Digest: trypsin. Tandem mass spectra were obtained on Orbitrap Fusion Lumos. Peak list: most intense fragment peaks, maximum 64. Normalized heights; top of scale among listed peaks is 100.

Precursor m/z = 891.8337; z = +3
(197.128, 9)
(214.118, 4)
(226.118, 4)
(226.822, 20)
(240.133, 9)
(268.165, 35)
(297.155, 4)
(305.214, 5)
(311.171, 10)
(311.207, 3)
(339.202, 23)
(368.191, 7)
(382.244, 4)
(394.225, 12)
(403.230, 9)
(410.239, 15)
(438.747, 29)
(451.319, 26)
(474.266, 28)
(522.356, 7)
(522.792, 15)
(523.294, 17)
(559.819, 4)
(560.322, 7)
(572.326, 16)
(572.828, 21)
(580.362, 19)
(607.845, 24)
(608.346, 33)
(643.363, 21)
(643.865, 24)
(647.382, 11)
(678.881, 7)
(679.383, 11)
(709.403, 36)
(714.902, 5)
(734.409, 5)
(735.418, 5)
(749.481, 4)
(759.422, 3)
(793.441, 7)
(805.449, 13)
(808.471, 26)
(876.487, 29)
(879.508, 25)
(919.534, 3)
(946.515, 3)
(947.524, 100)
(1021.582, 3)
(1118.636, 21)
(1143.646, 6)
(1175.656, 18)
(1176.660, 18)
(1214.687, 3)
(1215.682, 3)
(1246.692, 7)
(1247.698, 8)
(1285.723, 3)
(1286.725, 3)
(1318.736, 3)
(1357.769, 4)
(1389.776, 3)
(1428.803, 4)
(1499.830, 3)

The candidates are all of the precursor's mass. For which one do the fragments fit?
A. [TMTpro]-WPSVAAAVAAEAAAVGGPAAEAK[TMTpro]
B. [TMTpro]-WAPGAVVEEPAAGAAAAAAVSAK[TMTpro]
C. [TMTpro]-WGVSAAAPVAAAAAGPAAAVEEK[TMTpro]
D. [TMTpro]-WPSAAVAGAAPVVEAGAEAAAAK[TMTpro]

Option C: [TMTpro]-WGVSAAAPVAAAAAGPAAAVEEK[TMTpro]. Counting the matched b and y ions gives 5 for A, 2 for B, 18 for C and 2 for D.

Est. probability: 0.99
Assignments:
* 197.13 = internal PV
* 214.12 = internal AAA
* 226.12 = internal AGP
* 240.13 = internal AAP
* 268.17 = internal APV
* 297.16 = internal AAGP
* 305.21 = tag ion
* 311.17 = internal AAAP
* 339.20 = internal AAPV
* 410.24 = internal PVAAA
* 451.32 = y1
* 559.82 = y8²⁺
* 580.36 = y2
* 647.38 = b3
* 709.40 = y3
* 734.41 = b4
* 805.45 = b5
* 808.47 = y4
* 876.49 = b6
* 879.51 = y5
* 919.53 = a7
* 947.52 = b7
* 1021.58 = y7
* 1118.64 = y8
* 1143.65 = b9
* 1175.66 = y9
* 1176.66 = y9+i
* 1214.69 = b10
* 1215.68 = b10+i
* 1246.69 = y10
* 1247.70 = y10+i
* 1285.72 = b11
* 1286.73 = b11+i